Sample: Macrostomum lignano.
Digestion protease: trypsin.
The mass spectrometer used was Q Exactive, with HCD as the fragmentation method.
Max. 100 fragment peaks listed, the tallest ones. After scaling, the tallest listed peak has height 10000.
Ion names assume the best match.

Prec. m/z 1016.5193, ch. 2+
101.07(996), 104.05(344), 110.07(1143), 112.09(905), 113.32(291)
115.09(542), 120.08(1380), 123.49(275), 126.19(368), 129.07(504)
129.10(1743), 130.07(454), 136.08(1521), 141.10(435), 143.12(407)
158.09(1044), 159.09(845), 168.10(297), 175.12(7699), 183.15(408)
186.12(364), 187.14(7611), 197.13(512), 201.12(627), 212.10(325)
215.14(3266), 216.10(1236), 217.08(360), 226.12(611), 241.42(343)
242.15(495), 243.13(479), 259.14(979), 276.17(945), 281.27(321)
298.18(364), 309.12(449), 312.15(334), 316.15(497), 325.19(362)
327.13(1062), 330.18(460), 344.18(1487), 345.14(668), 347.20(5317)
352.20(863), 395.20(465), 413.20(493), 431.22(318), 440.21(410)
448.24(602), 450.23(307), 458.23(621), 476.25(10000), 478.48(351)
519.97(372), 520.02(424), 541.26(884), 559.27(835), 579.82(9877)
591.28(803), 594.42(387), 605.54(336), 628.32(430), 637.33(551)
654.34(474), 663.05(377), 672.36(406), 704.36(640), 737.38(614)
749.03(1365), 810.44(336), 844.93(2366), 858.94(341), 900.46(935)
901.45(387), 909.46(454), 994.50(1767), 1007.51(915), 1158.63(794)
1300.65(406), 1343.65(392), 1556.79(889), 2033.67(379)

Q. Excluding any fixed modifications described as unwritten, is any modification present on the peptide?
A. Negative.

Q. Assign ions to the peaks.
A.
immonium Q	101.07
immonium R-NH3	112.09
y1-NH3	158.09
y1	175.12
a2	187.14
b2-H2O	197.13
internal LS	201.12
b2	215.14
internal SQ	216.10
internal ES	217.08
internal QL	242.15
internal LE	243.13
y2-NH3	259.14
y2	276.17
internal LSD	316.15
internal ESQ-H2O	327.13
y3-NH3	330.18
b3	344.18
internal ESQ	345.14
y3	347.20
b4-H2O	413.20
b4	431.22
y4-H2O	458.23
y4	476.25
b5-H2O	541.26
b5	559.27
y10 2+	579.82
y5	591.28
y11-H2O 2+	628.32
y11 2+	637.33
b6-H2O	654.34
b6	672.36
y6	704.36
y13 2+	737.38
y15 2+	844.93
y8-NH3	900.46
y16 2+	909.46
precursor-H2O 2+	1007.51
y10	1158.63
y12-NH3	1343.65
b14	1556.79

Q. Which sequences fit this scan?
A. TLESQLSDLQGRLDEATR [99%]

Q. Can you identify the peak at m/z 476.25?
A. The peak at m/z 476.25 is the ion y4, which here means the last 4 residues (EATR), charge 1+.

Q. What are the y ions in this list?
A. y1, y2, y3, y4, y5, y6, y10, y11, y13, y15 and y16.

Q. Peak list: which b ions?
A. b2, b3, b4, b5, b6 and b14.

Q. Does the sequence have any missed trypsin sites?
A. It contains 1, located after R12.